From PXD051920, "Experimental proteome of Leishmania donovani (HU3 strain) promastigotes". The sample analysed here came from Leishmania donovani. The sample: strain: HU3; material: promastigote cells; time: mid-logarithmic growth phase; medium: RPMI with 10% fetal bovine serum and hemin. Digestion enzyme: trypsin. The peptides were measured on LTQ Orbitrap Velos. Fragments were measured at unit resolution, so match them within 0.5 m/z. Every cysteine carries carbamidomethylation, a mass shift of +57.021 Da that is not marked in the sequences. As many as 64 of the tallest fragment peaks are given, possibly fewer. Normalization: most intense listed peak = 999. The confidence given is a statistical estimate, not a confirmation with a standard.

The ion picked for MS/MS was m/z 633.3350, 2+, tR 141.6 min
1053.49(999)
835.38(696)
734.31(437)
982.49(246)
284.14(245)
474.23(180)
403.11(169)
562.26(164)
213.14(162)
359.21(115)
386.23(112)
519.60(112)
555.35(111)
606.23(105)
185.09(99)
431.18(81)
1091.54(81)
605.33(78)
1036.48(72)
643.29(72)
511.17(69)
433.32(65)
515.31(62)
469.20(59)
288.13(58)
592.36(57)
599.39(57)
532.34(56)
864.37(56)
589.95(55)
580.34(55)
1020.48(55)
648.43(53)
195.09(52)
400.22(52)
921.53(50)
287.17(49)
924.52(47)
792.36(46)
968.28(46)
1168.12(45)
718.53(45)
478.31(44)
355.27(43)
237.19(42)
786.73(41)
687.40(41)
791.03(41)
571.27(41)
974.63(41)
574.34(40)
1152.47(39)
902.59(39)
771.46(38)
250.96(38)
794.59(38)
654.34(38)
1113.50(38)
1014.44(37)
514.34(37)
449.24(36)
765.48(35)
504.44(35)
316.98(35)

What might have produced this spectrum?
LVAFTEMDLAR [confident]

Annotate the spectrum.
- 185.09: a2
- 195.09: b2-H2O
- 213.14: b2
- 284.14: b3
- 359.21: y3
- 403.11: a4
- 431.18: b4
- 474.23: y4
- 514.34: b5-H2O
- 532.34: b5
- 605.33: y5
- 643.29: b6-H2O
- 734.31: y6
- 792.36: b7
- 835.38: y7
- 982.49: y8
- 1020.48: b9
- 1036.48: y9-NH3
- 1053.49: y9
- 1091.54: b10
- 1152.47: y10

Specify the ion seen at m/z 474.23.
m/z 474.23 represents y4, namely the last 4 residues (DLAR), charge 1+.

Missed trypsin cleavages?
The peptide contains none.

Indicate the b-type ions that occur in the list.
b2, b3, b4, b5, b7, b9 and b10.

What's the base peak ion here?
The annotation at m/z 1053.49 is y9, which stands for the last 9 residues (AFTEMDLAR), charge 1+.